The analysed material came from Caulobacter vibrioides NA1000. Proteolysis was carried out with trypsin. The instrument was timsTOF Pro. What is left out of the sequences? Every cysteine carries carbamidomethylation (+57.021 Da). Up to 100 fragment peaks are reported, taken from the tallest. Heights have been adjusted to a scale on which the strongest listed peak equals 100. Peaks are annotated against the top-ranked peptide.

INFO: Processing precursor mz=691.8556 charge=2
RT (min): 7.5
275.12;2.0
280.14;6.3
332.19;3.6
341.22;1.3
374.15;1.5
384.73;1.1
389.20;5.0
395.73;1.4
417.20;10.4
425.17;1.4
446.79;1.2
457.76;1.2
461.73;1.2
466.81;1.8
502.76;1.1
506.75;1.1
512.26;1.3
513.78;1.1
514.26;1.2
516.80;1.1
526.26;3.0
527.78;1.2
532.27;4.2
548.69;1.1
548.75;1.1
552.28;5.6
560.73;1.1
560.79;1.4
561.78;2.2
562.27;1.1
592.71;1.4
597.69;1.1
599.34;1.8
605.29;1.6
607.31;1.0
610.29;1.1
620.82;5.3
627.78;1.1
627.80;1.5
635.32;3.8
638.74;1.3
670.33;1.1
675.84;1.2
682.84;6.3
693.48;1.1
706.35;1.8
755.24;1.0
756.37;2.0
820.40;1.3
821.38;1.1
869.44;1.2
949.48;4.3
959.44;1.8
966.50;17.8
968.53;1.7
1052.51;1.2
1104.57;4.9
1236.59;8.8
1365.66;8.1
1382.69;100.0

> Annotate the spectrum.
332.19 y3 +ANK, 532.27 y5 +AE, 756.37 y7 +SH, 869.44 y8 +I, 966.50 y9 +P, 552.28 y10++ +H, 620.82 y11++ +H, 280.14 b3 +AAH, 417.20 b4 +H, 461.73 b9++, 526.26 b10++ +E, 561.78 b11++ +A, 1236.59 b12 +N, 514.26 y5-H2O, 949.48 y9-NH3, 610.29 b12-NH3++, 389.20 a4, 682.84 p-H2O++, 1382.69 p, 635.32 PISHAE internal

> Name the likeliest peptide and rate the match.
AAHHPISHAEANK
Confidence: probable, 90%

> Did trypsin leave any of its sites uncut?
There are none.

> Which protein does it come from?
Thioredoxin reductase (CCNA_02964, A0A0H3CAF0), residues 319 to 331.

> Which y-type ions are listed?
y3, y5, y7, y8, y9, y10 and y11.